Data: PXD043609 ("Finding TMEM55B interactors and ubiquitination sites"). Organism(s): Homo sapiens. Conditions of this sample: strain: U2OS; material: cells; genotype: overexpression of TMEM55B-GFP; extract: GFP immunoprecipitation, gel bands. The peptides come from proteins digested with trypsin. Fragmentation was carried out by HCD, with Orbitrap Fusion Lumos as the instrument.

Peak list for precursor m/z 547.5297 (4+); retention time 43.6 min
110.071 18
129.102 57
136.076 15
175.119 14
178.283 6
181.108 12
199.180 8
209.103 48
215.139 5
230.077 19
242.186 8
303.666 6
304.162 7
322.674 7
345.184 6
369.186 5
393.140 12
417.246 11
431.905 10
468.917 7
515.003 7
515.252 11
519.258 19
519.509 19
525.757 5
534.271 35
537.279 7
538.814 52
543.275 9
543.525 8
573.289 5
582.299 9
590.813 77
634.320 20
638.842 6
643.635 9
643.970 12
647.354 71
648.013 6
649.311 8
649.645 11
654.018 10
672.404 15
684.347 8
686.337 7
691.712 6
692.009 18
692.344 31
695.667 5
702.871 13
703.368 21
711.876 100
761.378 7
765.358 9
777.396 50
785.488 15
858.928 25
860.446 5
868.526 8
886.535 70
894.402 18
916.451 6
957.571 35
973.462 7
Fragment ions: y1 +R at 175.12, y2 +E at 304.16, y3 +I at 417.25, y8++ at 534.27, y9++ +L at 590.81, y10++ +I at 647.35, y10+++ at 431.91, y11++ +E at 711.88, y12++ +M at 777.40, y13++ +Y at 858.93, y15++ +DN at 973.46, y15+++ at 649.31, y16+++ +K at 692.01, y16++++ at 519.26, b2 +LK at 242.19, b5 +DNY at 634.32, b6 +M at 765.36, b7 +E at 894.40, y4-NH3 at 537.28, y8-NH3++ at 525.76, y9-NH3++ at 582.30, y10-NH3++ at 638.84, y11-H2O++ at 702.87, y11-NH3++ at 703.37, parent-NH3++++ at 543.28, internal DN at 230.08, internal DNY at 393.14, Imm-H at 110.07, Imm-Y at 136.08, y16++++ 13C at 519.51, parent-NH3++++ 13C at 543.53, y15+++ 13C at 649.65, y16+++ 13C at 692.34
Candidate: LKDNYMEILNRENHIER (prob. 0.99)
Modified residues: none; Elemental formula: C93H151N29O30S; Calculated mass: 2186.0902 Da; Share of listed intensity explained: 60%; Cleavages seen: 11 of 16; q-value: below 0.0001; Source protein: Phospholipid-transporting ATPase IH (ATP11A, P98196); Taxon: Homo sapiens; Observed mass: 2186.090 Da; Order not shown by the fragments: D3-N4, N10-H14